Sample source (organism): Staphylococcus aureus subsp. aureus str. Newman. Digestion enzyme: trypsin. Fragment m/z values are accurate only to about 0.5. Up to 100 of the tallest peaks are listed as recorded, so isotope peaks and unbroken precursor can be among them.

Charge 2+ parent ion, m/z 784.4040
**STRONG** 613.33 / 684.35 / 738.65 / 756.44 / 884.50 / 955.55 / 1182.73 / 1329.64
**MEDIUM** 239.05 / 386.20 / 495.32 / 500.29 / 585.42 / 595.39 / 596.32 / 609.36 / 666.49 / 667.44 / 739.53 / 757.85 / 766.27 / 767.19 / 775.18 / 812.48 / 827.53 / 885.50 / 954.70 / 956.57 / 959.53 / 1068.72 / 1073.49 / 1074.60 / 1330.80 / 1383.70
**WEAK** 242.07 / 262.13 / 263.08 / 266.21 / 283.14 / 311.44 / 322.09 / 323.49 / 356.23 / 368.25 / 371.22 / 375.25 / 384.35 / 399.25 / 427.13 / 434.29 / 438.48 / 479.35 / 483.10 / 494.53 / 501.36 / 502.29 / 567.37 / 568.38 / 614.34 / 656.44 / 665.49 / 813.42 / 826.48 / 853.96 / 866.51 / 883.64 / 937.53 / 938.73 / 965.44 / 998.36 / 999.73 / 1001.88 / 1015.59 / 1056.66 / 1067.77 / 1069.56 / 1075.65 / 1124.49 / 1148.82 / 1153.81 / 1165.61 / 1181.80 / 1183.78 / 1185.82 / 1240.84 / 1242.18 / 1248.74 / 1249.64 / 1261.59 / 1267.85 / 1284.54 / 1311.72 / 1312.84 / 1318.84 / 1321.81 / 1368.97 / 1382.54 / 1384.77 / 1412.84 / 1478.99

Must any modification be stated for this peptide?
Yes. Modification entry: a heavy SILAC label on R14.

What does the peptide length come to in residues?
Peptide length = 14 residues.

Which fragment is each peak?
955.55 y9, 884.50 y8, 1329.64 y12, 613.33 b5, 684.35 b6, 756.44 y6, 1182.73 y11, 495.32 y4, 1073.49 b10, 959.53 b9, 812.48 b8, 609.36 y5, 827.53 y7, 1068.72 y10, 500.29 b4, 386.20 b3, 885.50 y8 isotope, 956.57 y9 isotope, 1383.70 b13, 585.42 a5, 596.32 b5-NH3, 1330.80 y12 isotope, 239.05 b2, 595.39 b5-H2O, 667.44 b6-NH3, 1074.60 b10 isotope, 666.49 b6-H2O, 665.49 y12 2+, 866.51 y8-H2O, 614.34 b5 isotope, 1183.78 y11 isotope, 368.25 b3-H2O, 656.44 a6, 813.42 b8 isotope, 483.10 b4-NH3, 1069.56 y10 isotope, 1311.72 y12-H2O, 1312.84 y12-H2O isotope, 501.36 b4 isotope, 1384.77 b13 isotope

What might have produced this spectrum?
THFNIAGAFNPNVR(+10)
Assignment confidence: 0.99